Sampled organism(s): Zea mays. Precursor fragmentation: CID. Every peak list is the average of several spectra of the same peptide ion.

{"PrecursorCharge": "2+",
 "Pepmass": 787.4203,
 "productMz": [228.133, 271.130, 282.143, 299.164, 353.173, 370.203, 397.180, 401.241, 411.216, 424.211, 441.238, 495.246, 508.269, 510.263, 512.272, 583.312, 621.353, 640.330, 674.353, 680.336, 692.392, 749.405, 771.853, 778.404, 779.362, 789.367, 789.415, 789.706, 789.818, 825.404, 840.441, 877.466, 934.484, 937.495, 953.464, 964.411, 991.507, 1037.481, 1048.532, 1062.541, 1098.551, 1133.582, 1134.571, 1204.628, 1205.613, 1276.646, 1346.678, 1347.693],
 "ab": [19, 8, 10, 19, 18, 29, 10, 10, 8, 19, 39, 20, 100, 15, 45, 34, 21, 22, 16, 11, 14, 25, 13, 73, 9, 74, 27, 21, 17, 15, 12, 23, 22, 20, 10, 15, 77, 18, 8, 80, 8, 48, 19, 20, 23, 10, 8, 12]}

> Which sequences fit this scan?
{"QVAAAAAGGGAGALPTYK": "almost certain"}

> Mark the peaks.
| m/z | ion |
|---|---|
| 411.216 | y3 |
| 508.269 | y4 |
| 621.353 | y5 |
| 692.392 | y6 |
| 749.405 | y7 |
| 877.466 | y9 |
| 934.484 | y10 |
| 991.507 | y11 |
| 1062.541 | y12 |
| 1133.582 | y13 |
| 1204.628 | y14 |
| 1346.678 | y16 |
| 228.133 | b2 |
| 299.164 | b3 |
| 370.203 | b4 |
| 441.238 | b5 |
| 512.272 | b6 |
| 583.312 | b7 |
| 640.330 | b8 |
| 825.404 | b11 |
| 953.464 | b13 |
| 282.143 | b3-NH3 |
| 353.173 | b4-NH3 |
| 424.211 | b5-NH3 |
| 495.246 | b6-NH3 |
| 680.336 | b9-NH3 |
| 1048.532 | b14-H2O |
| 778.404 | precursor-H2O++ |
| 1134.571 | y13 13C |
| 1205.613 | y14 13C |
| 1347.693 | y16 13C |

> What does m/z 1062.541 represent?
m/z 1062.541 is identified as y12, representing the last 12 residues (AGGGAGALPTYK), charge 1+.

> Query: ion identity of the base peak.
The peak at m/z 508.269 comes from y4, that is, the last 4 residues (PTYK), charge 1+.